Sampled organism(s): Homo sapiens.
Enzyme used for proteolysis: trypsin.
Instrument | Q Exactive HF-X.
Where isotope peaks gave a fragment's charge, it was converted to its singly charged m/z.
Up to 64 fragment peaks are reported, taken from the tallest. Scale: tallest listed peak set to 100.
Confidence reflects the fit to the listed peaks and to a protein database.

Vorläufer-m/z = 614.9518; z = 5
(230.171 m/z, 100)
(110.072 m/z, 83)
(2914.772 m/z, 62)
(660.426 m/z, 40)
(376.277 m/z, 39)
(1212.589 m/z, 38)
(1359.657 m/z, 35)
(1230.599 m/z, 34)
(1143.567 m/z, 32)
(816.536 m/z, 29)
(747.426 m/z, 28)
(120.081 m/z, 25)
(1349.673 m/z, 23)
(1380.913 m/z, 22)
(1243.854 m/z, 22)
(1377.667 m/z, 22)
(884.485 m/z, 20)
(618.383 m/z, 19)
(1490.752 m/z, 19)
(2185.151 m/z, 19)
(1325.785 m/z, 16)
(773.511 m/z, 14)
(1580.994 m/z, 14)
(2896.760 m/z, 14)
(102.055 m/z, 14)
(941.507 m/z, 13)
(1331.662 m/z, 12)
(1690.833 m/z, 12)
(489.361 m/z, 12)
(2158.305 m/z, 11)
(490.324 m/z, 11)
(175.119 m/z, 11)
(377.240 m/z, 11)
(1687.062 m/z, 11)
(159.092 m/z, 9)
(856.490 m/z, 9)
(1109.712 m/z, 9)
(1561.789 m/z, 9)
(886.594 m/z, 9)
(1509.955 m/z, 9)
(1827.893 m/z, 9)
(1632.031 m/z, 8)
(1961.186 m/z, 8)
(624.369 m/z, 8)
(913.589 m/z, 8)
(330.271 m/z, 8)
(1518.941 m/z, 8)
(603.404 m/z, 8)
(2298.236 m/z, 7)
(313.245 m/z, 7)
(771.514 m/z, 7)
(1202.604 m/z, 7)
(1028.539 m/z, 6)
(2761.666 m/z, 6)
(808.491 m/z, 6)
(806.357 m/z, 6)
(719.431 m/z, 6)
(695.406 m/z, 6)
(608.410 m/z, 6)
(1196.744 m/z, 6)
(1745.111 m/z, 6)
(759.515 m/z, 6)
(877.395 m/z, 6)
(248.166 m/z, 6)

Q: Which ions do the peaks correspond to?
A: 376.277 (y1 +K[TMT6plex]) | 489.361 (y2 +I) | 603.404 (y3 +N) | 660.426 (y4 +G) | 773.511 (y5 +L) | 886.594 (y6 +L) | 1243.854 (y7 +K[TMT6plex]) | 1380.913 (y8 +H) | 1509.955 (y9 +E) | 1580.994 (y10 +A) | 377.240 (b1 +[TMT6plex]-F) | 490.324 (b2 +L) | 618.383 (b3 +Q) | 747.426 (b4 +E) | 884.485 (b5 +H) | 941.507 (b6 +G) | 1028.539 (b7 +S) | 1143.567 (b8 +D) | 1230.599 (b9 +S) | 1377.667 (b10 +F) | 1490.752 (b11 +L) | 1561.789 (b12 +A) | 1690.833 (b13 +E) | 1827.893 (b14 +H) | 2185.151 (b15 +K[TMT6plex]) | 2298.236 (b16 +L) | 1212.589 (b9-H2O) | 1359.657 (b10-H2O) | 719.431 (a4) | 856.490 (a5) | 1202.604 (a9) | 1349.673 (a10) | 608.410 (internal HK[TMT6plex]L) | 624.369 (internal EHK[TMT6plex]) | 695.406 (internal AEHK[TMT6plex]) | 102.055 (imm(E)) | 110.072 (imm(H)) | 120.081 (imm(F)) | 230.171 (tag ion)

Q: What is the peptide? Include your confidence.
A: [TMT6plex]-FLQEHGSDSFLAEHK[TMT6plex]LLGNIK[TMT6plex]
Probability: 99%
Other candidates: none